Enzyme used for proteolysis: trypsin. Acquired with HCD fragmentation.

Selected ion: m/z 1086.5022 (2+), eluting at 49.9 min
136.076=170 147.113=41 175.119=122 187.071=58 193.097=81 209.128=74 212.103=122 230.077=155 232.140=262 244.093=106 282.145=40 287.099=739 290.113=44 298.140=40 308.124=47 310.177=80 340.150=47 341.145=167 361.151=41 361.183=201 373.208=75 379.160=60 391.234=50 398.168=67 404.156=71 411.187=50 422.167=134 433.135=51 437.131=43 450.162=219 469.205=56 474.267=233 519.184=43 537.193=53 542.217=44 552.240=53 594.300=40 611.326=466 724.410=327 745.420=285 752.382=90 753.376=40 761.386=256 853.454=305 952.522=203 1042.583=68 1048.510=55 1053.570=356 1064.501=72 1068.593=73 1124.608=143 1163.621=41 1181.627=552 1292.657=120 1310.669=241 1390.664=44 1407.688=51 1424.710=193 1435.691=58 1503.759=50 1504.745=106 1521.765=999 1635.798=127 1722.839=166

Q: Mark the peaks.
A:
mz,ion
136.076,immonium Y
175.119,y1
187.071,int. EG
212.103,int. NP
230.077,b2
232.140,y2
244.093,int. NE
287.099,b3
290.113,int. GYS-H2O
308.124,int. GYS
341.145,int. PNE
361.183,y3
398.168,int. PNEG
422.167,a4
450.162,b4
469.205,int. PNEGA
474.267,y4
519.184,b5-H2O
537.193,b5
594.300,y5-NH3
611.326,y5
724.410,y6
752.382,y14-H2O 2+
761.386,y14 2+
853.454,y7
952.522,y8
1053.570,y9
1124.608,y10
1163.621,y11-H2O
1181.627,y11
1292.657,y12-H2O
1310.669,y12
1407.688,y13-NH3
1424.710,y13
1503.759,y14-H2O
1504.745,y14-NH3
1521.765,y14
1635.798,y15
1722.839,y16

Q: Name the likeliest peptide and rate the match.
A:
* [+43.0058]-GEGYSNPNEGATVEIHLEGR 99%

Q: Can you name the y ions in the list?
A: y1, y2, y3, y4, y5, y6, y7, y8, y9, y10, y11, y12, y13, y14, y15 and y16.